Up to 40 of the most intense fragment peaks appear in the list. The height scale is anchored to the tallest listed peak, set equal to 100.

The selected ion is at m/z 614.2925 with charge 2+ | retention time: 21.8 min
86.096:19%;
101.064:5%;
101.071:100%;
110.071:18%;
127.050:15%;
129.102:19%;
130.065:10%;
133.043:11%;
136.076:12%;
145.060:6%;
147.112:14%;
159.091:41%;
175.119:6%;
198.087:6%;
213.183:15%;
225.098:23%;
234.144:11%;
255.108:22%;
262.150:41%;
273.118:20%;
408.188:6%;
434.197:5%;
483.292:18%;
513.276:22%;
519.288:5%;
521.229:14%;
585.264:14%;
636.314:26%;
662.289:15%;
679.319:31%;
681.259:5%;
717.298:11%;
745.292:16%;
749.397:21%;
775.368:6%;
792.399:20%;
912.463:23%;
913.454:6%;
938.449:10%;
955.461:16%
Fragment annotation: 147.112: y1 | 234.144: y2 | 519.288: y4 | 679.319: y5 | 792.399: y6 | 955.461: y7 | 145.060: b2 | 273.118: b3 | 129.102: y1-H2O | 662.289: y5-NH3 | 775.368: y6-NH3 | 127.050: b2-H2O | 255.108: b3-H2O | 86.096: imm. L/I | 101.071: imm. Q | 133.043: imm. C(cam) | 136.076: imm. Y
Best candidate: GSQYIC(cam)NK(carb)SK
How sure: 0.90
Molecular formula: C50H82N16O18S | Calculated mass: 1226.5714 Da | Precursor error: -0.8 ppm | Matched intensity: 49% | Bond coverage: 7 of 9 | From protein: Fascin (DPMN_023724, A0A9D4LMM8) | Organism: Dreissena polymorpha | Residues the ladder does not order: G1-S2, N7-K8

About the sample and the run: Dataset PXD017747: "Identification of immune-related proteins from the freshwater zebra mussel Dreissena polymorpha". The sample material stems from Dreissena polymorpha. The proteins underwent trypsin digestion. Which instrument? Q Exactive HF.